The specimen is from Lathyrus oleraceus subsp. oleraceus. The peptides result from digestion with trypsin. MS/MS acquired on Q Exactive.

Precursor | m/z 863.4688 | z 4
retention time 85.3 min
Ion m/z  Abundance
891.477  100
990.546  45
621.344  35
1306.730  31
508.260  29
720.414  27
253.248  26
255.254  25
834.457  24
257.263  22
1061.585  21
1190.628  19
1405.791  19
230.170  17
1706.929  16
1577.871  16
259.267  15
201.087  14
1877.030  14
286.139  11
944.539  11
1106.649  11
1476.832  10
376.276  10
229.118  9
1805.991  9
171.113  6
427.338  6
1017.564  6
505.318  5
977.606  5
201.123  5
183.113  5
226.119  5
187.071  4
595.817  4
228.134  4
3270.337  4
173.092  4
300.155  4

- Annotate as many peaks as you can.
  int. VA = 171.113, int. TA = 173.092, int. EG = 187.071, int. AE = 201.087, int. DI-CO = 201.123, int. GVA = 228.134, int. DI = 229.118, whole tag = 230.170, int. VEG = 286.139, int. VAE = 300.155, y1 = 376.276, y2 = 505.318, b2 = 508.260, b3 = 621.344, b4 = 720.414, b5 = 834.457, b6 = 891.477, y4 = 977.606, b7 = 990.546, b8 = 1061.585, y5 = 1106.649, b9 = 1190.628, y7 = 1306.730, y8 = 1405.791, y9 = 1476.832, y10 = 1577.871, y11 = 1706.929, y12 = 1805.991, y13 = 1877.030

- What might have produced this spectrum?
  [TMT6plex]-YDIVNGVAEVEGVAVETAVAEEDK[TMT6plex]EK[TMT6plex] (firm)

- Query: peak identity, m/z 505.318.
  m/z 505.318 is y2: the last 2 residues (EK), charge 1+.

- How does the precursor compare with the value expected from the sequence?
  That is an error of +2.2 ppm, since the calculated m/z is 863.4669.

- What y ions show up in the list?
  y1, y2, y4, y5, y7, y8, y9, y10, y11, y12 and y13.